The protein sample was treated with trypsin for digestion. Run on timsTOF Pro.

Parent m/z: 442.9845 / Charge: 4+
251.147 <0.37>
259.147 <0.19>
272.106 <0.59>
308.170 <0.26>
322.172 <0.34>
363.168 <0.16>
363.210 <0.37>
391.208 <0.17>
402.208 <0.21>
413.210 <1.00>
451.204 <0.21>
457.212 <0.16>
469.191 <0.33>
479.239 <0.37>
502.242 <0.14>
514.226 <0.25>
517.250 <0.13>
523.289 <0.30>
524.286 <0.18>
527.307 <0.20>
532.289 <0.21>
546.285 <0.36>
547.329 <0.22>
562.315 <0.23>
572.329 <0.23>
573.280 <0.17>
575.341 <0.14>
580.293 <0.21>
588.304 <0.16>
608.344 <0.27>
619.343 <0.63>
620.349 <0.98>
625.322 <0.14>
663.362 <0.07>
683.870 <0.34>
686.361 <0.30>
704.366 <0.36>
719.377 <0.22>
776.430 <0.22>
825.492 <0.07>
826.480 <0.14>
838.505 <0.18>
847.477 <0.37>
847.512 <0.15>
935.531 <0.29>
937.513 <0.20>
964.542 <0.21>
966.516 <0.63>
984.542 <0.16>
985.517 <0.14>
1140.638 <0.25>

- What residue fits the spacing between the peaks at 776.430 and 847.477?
  The two peaks differ by 71.047; this matches alanine (A), residue mass 71.037.

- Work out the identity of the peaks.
  413.21 -> y3, 663.36 -> y5, 776.43 -> y6, 847.48 -> y7, 984.54 -> y8, 1140.64 -> y10, 619.34 -> y11++, 683.87 -> y12++, 966.52 -> y8-H2O, 562.32 -> y10-NH3++, 272.11 -> b3-H2O, 514.23 -> b5-H2O, 308.17 -> int(VHA), 391.21 -> int(PGVH), 517.25 -> int(HIHE)

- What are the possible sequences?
  MTGLEPGVHAIHIHEK [99%]

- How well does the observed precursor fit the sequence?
  Calculated m/z 442.9845 implies an error of -0.1 ppm.

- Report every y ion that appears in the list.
  y3, y5, y6, y7, y8, y10, y11 and y12.

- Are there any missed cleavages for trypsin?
  The peptide contains none.

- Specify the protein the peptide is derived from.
  Superoxide dismutase [Cu-Zn] (SAMN05444388_102317, A0A1M6XA51), residues 61 to 76 (shared; other genes: 1).